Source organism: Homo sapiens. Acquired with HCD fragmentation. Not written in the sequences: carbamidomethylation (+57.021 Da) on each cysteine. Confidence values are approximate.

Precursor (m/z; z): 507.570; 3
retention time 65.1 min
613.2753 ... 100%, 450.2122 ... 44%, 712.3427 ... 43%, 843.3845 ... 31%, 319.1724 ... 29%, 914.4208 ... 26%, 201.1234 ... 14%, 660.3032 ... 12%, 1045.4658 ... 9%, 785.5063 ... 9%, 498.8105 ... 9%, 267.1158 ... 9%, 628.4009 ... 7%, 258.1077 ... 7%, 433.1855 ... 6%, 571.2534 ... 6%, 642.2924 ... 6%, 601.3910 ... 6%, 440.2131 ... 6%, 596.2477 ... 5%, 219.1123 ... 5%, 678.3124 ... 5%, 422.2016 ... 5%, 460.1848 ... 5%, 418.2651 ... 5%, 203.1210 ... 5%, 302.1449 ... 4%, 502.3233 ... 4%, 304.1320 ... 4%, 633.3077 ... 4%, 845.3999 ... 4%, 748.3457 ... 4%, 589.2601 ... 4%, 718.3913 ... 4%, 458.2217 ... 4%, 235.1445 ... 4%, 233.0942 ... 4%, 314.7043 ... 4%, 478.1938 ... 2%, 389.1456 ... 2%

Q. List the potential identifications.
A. {"SISSTMAMVYMGSR": "99%"}

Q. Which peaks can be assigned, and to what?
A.
* 613.28 = y5
* 450.21 = y4
* 712.34 = y6
* 843.38 = y7
* 319.17 = y3
* 914.42 = y8
* 201.12 = b2
* 660.30 = b7-H2O
* 1045.47 = y9
* 433.19 = y4-NH3
* 596.25 = y5-NH3
* 678.31 = b7
* 302.14 = y3-NH3
* 304.13 = int(TMA)
* 589.26 = b6-H2O
* 458.22 = b5-H2O
* 233.09 = int(TM)

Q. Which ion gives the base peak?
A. m/z 613.2753 represents y5, namely the last 5 residues (YMGSR), charge 1+.